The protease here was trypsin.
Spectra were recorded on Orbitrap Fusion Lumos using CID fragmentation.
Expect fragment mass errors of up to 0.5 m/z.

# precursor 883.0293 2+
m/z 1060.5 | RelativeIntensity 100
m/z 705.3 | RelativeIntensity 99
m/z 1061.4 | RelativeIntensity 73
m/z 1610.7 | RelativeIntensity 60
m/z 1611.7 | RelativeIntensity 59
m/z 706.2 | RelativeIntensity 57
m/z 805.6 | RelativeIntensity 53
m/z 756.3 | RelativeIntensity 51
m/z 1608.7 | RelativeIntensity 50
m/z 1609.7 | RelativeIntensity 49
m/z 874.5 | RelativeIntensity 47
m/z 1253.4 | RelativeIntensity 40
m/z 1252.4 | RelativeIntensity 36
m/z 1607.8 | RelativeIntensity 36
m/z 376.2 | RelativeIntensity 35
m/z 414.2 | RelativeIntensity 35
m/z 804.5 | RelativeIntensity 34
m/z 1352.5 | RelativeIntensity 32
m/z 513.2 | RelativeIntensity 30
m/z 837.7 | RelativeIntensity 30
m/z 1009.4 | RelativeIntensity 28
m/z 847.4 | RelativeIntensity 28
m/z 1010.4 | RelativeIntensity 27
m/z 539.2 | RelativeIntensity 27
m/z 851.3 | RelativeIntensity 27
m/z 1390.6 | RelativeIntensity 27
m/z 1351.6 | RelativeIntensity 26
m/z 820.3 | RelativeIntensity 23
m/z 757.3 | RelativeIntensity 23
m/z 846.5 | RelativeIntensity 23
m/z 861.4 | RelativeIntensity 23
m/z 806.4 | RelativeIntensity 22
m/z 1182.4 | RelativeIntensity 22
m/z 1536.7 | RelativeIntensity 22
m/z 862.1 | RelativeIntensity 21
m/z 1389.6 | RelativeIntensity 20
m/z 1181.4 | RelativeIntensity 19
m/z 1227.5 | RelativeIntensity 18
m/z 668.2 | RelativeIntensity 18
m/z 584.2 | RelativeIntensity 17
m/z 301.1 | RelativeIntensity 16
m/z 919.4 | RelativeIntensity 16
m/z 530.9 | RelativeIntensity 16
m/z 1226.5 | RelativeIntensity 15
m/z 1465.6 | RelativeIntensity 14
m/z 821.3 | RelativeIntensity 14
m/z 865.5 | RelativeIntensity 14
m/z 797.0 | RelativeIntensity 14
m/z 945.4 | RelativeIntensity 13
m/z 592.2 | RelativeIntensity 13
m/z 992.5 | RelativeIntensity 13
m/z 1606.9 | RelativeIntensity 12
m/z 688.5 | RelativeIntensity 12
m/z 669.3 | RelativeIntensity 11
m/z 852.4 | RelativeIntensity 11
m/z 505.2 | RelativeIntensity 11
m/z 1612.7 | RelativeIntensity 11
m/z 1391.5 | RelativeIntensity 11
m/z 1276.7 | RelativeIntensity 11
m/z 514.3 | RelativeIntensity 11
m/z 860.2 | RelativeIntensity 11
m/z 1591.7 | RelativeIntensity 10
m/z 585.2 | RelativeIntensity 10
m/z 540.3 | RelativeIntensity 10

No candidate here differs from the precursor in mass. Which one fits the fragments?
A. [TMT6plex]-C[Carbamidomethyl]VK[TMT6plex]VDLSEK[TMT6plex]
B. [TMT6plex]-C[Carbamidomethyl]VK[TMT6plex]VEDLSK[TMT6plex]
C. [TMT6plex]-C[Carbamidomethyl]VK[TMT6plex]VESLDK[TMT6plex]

[TMT6plex]-C[Carbamidomethyl]VK[TMT6plex]VDLSEK[TMT6plex], choice A.

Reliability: very strong, 99%
Annotation:
y1	376.2
y2	505.2
b5²⁺	530.9
y3	592.2
y8²⁺	688.5
y4	705.3
y4 isotope	706.2
y5	820.3
y5 isotope	821.3
b3	846.5
y6	919.4
b4	945.4
b5	1060.5
b5 isotope	1061.4
y7	1276.7
b8	1389.6